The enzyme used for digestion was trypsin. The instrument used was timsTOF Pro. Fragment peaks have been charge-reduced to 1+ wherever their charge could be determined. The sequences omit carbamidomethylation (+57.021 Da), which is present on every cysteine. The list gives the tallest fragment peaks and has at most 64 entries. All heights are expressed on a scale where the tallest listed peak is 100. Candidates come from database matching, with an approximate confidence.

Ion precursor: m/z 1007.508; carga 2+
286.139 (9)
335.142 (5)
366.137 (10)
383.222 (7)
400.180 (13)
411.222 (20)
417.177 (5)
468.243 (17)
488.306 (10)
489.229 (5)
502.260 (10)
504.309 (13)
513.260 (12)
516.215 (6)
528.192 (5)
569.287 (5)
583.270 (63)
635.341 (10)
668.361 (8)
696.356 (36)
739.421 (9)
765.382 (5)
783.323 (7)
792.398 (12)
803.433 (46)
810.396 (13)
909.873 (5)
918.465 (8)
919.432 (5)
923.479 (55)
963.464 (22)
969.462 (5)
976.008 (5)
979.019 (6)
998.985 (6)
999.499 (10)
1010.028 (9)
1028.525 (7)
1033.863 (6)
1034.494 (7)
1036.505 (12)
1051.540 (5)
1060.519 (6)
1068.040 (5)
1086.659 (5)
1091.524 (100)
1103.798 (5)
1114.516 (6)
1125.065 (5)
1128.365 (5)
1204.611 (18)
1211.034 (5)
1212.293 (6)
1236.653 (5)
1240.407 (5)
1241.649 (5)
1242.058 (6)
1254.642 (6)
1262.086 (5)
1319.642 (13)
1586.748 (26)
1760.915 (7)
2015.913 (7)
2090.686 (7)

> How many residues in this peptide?
Residues: 19.

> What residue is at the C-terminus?
K, lysine.

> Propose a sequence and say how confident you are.
* [-17.0265]-QSVIGDINIGACPAM[+15.9949]LDLK, very high, 99%

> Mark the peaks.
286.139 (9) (internal IGD)
335.142 (5) (?)
366.137 (10) (?)
383.222 (7) (?)
400.180 (13) (internal GDIN)
411.222 (20) (b4)
417.177 (5) (?)
468.243 (17) (b5)
488.306 (10) (y4)
489.229 (5) (?)
502.260 (10) (?)
504.309 (13) (?)
513.260 (12) (?)
516.215 (6) (?)
528.192 (5) (?)
569.287 (5) (?)
583.270 (63) (b6)
635.341 (10) (y5)
668.361 (8) (a7)
696.356 (36) (b7)
739.421 (9) (?)
765.382 (5) (?)
783.323 (7) (?)
792.398 (12) (?)
803.433 (46) (y7)
810.396 (13) (b8)
909.873 (5) (?)
918.465 (8) (?)
919.432 (5) (?)
923.479 (55) (b9)
963.464 (22) (y8)
969.462 (5) (?)
976.008 (5) (?)
979.019 (6) (?)
998.985 (6) (prec-NH3^2)
999.499 (10) (?)
1010.028 (9) (?)
1028.525 (7) (?)
1033.863 (6) (?)
1034.494 (7) (y9)
1036.505 (12) (?)
1051.540 (5) (b11)
1060.519 (6) (?)
1068.040 (5) (?)
1086.659 (5) (?)
1091.524 (100) (y10)
1103.798 (5) (?)
1114.516 (6) (?)
1125.065 (5) (?)
1128.365 (5) (?)
1204.611 (18) (y11)
1211.034 (5) (?)
1212.293 (6) (?)
1236.653 (5) (?)
1240.407 (5) (?)
1241.649 (5) (?)
1242.058 (6) (?)
1254.642 (6) (y12-CH4SO)
1262.086 (5) (?)
1319.642 (13) (?)
1586.748 (26) (y15-NH3)
1760.915 (7) (?)
2015.913 (7) (?)
2090.686 (7) (?)

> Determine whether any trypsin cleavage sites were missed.
Count: 0.